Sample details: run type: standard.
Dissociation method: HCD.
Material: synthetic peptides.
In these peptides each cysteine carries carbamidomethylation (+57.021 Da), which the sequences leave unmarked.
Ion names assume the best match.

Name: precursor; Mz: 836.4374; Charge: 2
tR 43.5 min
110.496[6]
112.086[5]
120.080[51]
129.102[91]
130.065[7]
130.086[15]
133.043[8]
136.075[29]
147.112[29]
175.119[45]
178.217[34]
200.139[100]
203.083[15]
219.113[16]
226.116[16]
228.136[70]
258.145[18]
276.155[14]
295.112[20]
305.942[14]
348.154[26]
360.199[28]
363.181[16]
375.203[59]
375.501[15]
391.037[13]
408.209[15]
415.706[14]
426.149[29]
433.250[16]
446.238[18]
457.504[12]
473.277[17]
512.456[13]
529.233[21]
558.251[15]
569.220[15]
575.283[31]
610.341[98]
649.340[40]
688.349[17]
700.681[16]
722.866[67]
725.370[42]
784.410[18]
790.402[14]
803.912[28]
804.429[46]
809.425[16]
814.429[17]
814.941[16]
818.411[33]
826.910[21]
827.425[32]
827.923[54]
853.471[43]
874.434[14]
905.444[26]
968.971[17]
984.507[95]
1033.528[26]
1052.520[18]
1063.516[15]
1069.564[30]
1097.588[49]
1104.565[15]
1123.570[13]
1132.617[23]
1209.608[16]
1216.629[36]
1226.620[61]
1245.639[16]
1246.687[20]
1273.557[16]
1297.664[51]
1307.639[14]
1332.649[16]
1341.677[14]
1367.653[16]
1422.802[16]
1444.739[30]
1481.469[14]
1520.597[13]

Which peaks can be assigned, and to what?
y_1 175.119, y_3 360.199, y_4 473.277, y_5 610.341, y_6 725.370, y_7 853.471, y_8 984.507, y_9 1097.588, y_10 1226.620, y_11 1297.664, y_11++ 649.340, y_12 1444.739, y_12++ 722.866, b_2 228.136, b_3 375.203, b_4 446.238, b_5 575.283, y_10-NH3 1209.608, b_5-NH3 558.251, a_2 200.139, prec-H2O++ 827.425, prec-NH3++ 827.923, FA internal 219.113, FAE internal 348.154, imm(R-NH3) 112.086, imm(F) 120.080

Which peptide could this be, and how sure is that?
{"NLFAEIMKDHLANR": "very strong, 99%"}

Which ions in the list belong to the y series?
y1, y3, y4, y5, y6, y7, y8, y9, y10, y11 and y12.

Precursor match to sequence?
The m/z calculates to 836.4354, so the error is +2.4 ppm.

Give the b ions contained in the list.
b2, b3, b4 and b5.

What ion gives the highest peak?
That's a_2 at m/z 200.139, in other words the first 2 residues (NL), charge 1+, minus CO.